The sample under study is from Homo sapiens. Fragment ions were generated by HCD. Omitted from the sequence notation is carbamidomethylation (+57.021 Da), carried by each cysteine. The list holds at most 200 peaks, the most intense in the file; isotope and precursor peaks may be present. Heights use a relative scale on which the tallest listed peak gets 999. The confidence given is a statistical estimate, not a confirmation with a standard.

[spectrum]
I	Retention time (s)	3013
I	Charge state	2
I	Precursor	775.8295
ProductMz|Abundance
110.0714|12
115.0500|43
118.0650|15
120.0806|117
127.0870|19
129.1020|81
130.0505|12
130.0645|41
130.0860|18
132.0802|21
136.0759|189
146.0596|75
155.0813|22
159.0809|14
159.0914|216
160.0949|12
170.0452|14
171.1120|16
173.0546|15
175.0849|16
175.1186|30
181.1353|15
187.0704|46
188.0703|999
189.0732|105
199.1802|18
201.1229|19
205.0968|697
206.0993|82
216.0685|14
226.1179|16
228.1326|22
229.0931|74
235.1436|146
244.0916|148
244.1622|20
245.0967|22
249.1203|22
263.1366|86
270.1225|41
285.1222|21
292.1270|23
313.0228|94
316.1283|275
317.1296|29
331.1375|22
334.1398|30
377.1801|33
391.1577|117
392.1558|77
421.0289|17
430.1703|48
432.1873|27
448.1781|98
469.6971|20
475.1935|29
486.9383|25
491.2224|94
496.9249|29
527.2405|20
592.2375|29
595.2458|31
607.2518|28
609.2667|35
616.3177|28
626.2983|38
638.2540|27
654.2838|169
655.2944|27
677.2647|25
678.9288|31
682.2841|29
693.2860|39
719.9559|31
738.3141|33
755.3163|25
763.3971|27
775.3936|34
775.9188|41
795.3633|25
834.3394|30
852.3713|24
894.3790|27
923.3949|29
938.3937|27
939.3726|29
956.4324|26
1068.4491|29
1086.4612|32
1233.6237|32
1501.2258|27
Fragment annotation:
| m/z | ion |
|---|---|
| 205.0968 | y1 |
| 334.1398 | y2 |
| 391.1577 | y3 |
| 448.1781 | y4 |
| 595.2458 | y5 |
| 682.2841 | y6 |
| 263.1366 | b2 |
| 377.1801 | b3 |
| 491.2224 | b4 |
| 654.2838 | b5 |
| 316.1283 | y2-H2O |
| 430.1703 | y4-H2O |
| 738.3141 | b6-NH3 |
| 938.3937 | b8-H2O |
| 939.3726 | b8-NH3 |
| 1086.4612 | b9-NH3 |
| 235.1436 | a2 |
| 115.0500 | int GG |
| 187.0704 | int GE |
| 229.0931 | int NN |
| 244.0916 | int GGE |
| 292.1270 | int SFG |
| 392.1558 | int NNY |
| 120.0806 | immonium F |
| 136.0759 | immonium Y |
| 159.0914 | immonium W |
| 160.0949 | immonium W iso1 |
| 206.0993 | y1 iso1 |
| 245.0967 | int GGE iso1 |
| 317.1296 | y2-H2O iso1 |
Assignment: YVNNYTNSFGGEW, confident, 99%
Calculated monoisotopic mass: 1549.6474 Da
Organism: Homo sapiens
Measured neutral mass: 1549.644 Da
Order taken from the database: Y1-V2, T6-N7